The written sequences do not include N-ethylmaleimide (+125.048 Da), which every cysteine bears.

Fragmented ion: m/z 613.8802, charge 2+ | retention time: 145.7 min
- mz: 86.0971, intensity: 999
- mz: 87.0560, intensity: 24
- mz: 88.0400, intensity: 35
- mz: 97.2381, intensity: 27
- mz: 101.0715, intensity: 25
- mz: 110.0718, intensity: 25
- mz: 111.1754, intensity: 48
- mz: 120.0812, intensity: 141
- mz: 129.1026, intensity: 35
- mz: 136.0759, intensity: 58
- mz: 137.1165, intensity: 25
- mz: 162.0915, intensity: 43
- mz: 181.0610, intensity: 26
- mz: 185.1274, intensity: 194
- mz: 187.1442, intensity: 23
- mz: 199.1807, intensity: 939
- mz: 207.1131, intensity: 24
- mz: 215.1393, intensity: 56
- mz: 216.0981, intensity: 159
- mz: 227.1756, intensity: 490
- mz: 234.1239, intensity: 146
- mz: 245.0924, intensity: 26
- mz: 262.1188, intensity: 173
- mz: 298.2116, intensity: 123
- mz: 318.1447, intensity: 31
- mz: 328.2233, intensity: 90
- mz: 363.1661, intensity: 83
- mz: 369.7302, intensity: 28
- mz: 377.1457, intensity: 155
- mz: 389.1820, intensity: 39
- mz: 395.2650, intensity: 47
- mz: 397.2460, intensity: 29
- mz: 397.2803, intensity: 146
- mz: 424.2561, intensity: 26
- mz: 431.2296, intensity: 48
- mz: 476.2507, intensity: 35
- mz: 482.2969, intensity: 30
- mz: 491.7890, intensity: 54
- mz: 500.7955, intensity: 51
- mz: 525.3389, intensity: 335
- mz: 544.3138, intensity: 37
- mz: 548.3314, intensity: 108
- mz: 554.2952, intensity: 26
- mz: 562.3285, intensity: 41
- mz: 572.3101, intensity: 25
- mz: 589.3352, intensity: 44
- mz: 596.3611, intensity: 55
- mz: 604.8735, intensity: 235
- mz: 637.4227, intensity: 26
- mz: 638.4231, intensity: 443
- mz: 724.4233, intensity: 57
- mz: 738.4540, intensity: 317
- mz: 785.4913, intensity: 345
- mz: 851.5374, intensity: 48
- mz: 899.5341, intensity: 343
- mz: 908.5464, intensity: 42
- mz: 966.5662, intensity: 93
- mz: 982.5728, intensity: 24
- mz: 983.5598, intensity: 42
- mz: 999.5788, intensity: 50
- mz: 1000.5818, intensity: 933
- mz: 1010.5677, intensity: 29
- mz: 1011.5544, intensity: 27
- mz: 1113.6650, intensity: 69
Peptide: LLTNFLQVLR[+10.0083] [high, 99%]
Modifications: a heavy SILAC label on R10
Theoretical neutral mass: 1225.7422 Da
Mass error: +3.0 ppm
Backbone bonds with an ion: 9 of 9
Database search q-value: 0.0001
From protein: Prolyl 3-hydroxylase sudestada1 (sud1, Q9I7H9)
Residues: 142-151
Species: Drosophila melanogaster
Ions assigned:
- mz: 86.0971, intensity: 999, label: L/I immonium
- mz: 87.0560, intensity: 24, label: N immonium
- mz: 88.0400, intensity: 35, label: ?
- mz: 97.2381, intensity: 27, label: ?
- mz: 101.0715, intensity: 25, label: Q immonium
- mz: 110.0718, intensity: 25, label: ?
- mz: 111.1754, intensity: 48, label: ?
- mz: 120.0812, intensity: 141, label: F immonium
- mz: 129.1026, intensity: 35, label: ?
- mz: 136.0759, intensity: 58, label: ?
- mz: 137.1165, intensity: 25, label: ?
- mz: 162.0915, intensity: 43, label: ?
- mz: 181.0610, intensity: 26, label: ?
- mz: 185.1274, intensity: 194, label: y1
- mz: 187.1442, intensity: 23, label: internal LT-28
- mz: 199.1807, intensity: 939, label: a2
- mz: 207.1131, intensity: 24, label: ?
- mz: 215.1393, intensity: 56, label: internal LT
- mz: 216.0981, intensity: 159, label: internal TN
- mz: 227.1756, intensity: 490, label: b2
- mz: 234.1239, intensity: 146, label: internal NF-28
- mz: 245.0924, intensity: 26, label: ?
- mz: 262.1188, intensity: 173, label: internal NF
- mz: 298.2116, intensity: 123, label: y2
- mz: 318.1447, intensity: 31, label: ?
- mz: 328.2233, intensity: 90, label: b3
- mz: 363.1661, intensity: 83, label: internal TNF
- mz: 369.7302, intensity: 28, label: ?
- mz: 377.1457, intensity: 155, label: ?
- mz: 389.1820, intensity: 39, label: ?
- mz: 395.2650, intensity: 47, label: ?
- mz: 397.2460, intensity: 29, label: ?
- mz: 397.2803, intensity: 146, label: y3
- mz: 424.2561, intensity: 26, label: b4-18
- mz: 431.2296, intensity: 48, label: ?
- mz: 476.2507, intensity: 35, label: internal LTNF
- mz: 482.2969, intensity: 30, label: ?
- mz: 491.7890, intensity: 54, label: y8-18^2
- mz: 500.7955, intensity: 51, label: y8^2
- mz: 525.3389, intensity: 335, label: y4
- mz: 544.3138, intensity: 37, label: ?
- mz: 548.3314, intensity: 108, label: y9-18^2
- mz: 554.2952, intensity: 26, label: ?
- mz: 562.3285, intensity: 41, label: ?
- mz: 572.3101, intensity: 25, label: b5-17
- mz: 589.3352, intensity: 44, label: b5
- mz: 596.3611, intensity: 55, label: ?
- mz: 604.8735, intensity: 235, label: precursor-18^2
- mz: 637.4227, intensity: 26, label: ?
- mz: 638.4231, intensity: 443, label: y5
- mz: 724.4233, intensity: 57, label: ?
- mz: 738.4540, intensity: 317, label: ?
- mz: 785.4913, intensity: 345, label: y6
- mz: 851.5374, intensity: 48, label: ?
- mz: 899.5341, intensity: 343, label: y7
- mz: 908.5464, intensity: 42, label: ?
- mz: 966.5662, intensity: 93, label: ?
- mz: 982.5728, intensity: 24, label: y8-18
- mz: 983.5598, intensity: 42, label: y8-17
- mz: 999.5788, intensity: 50, label: ?
- mz: 1000.5818, intensity: 933, label: y8
- mz: 1010.5677, intensity: 29, label: ?
- mz: 1011.5544, intensity: 27, label: ?
- mz: 1113.6650, intensity: 69, label: y9

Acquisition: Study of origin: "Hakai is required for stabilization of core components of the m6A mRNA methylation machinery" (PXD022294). Taxonomy: Drosophila melanogaster. Experimental condition: strain: S2R+; material: cells; silac mix: Hakai knockdown (heavy) vs lacZ control knockdown (light), forward. Digest: trypsin. MS instrument: Q Exactive Plus | fragmentation: HCD.